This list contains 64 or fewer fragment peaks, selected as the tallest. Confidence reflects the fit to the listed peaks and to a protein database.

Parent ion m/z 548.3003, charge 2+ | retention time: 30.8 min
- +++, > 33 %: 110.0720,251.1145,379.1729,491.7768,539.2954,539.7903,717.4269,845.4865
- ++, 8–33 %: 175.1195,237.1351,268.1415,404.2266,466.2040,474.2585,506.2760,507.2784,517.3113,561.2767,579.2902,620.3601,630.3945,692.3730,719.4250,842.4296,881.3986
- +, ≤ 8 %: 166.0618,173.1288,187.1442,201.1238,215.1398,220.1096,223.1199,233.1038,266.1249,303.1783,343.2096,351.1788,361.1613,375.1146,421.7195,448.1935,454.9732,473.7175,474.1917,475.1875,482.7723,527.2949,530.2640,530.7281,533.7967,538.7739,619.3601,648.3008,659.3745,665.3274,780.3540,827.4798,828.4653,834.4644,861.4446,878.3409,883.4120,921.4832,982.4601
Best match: [+42.0106]-AHQSILTQR (99%)
Calculated mass: 1094.5833 Da
Precursor error: +2.5 ppm
Explained intensity: 79%
Protein match: B box and SPRY domain-containing protein (BSPRY, Q5W0U4)
Location: 139-147
Taxon: Homo sapiens
Order not shown by the fragments: none
Marked peaks: 110.0720 -> imm H, 173.1288 -> internal-SI-28, 175.1195 -> y1, 187.1442 -> internal-LT-28, 201.1238 -> internal-SI, 215.1398 -> internal-LT, 223.1199 -> a2, 233.1038 -> b2-18, 251.1145 -> b2, 266.1249 -> internal-HQ, 303.1783 -> y2, 351.1788 -> a3, 361.1613 -> b3-18, 379.1729 -> b3, 404.2266 -> y3, 448.1935 -> b4-18, 466.2040 -> b4, 482.7723 -> y8-18^2, 491.7768 -> y8^2, 517.3113 -> y4, 539.2954 -> p-18^2, 539.7903 -> p-17^2, 561.2767 -> b5-18, 579.2902 -> b5, 630.3945 -> y5, 692.3730 -> b6, 717.4269 -> y6, 827.4798 -> y7-18, 828.4653 -> y7-17, 845.4865 -> y7, 921.4832 -> b8

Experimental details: This one is from Homo sapiens. Peptides were produced with trypsin as the protease. Fragmentation was done with HCD.